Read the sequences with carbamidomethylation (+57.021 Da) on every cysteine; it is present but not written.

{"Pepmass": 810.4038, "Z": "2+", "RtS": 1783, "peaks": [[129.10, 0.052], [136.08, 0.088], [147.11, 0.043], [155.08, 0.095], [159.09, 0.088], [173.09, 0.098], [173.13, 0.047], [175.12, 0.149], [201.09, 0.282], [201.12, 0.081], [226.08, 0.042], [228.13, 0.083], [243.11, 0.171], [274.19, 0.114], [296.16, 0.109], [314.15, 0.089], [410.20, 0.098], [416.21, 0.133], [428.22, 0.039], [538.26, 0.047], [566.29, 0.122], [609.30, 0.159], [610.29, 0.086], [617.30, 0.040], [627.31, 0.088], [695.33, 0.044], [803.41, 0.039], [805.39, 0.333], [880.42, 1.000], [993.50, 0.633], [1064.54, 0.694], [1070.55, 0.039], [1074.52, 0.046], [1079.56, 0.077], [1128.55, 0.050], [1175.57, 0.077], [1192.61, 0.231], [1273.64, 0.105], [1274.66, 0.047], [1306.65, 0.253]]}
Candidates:
* EAINQAIANEYEVR, probability 99%
Elemental formula: C69H110N20O25; Calculated monoisotopic mass: 1618.7951 Da; Mass error: -1.3 ppm; Explained intensity: 77%; Bond coverage: 9 of 13; Organism: Homo sapiens; Measured neutral mass: 1618.793 Da; Residues whose order the peaks leave open: E1-A2, A8-E10, Y11-E12
Assigned peaks: 136.08 imm. Y, 173.09 a2, 175.12 y1, 201.09 b2, 228.13 int(IN), 243.11 int(NQ), 274.19 y2, 296.16 b3-H2O, 314.15 int(NQA), 410.20 b4-H2O, 428.22 b4, 538.26 b5-H2O, 566.29 y4, 609.30 b6-H2O, 610.29 b6-NH3, 627.31 b6, 880.42 y7, 993.50 y8, 1064.54 y9, 1175.57 y10-NH3, 1192.61 y10, 1306.65 y11

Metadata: Organism of origin: Homo sapiens. Recorded for this sample: run type: fraction series; strain: Hep3B; material: cells; health: hepatocellular carcinoma; method: Q Exactive, data-dependent LC-MS/MS; fraction: fraction 20. Fragmentation technique: HCD.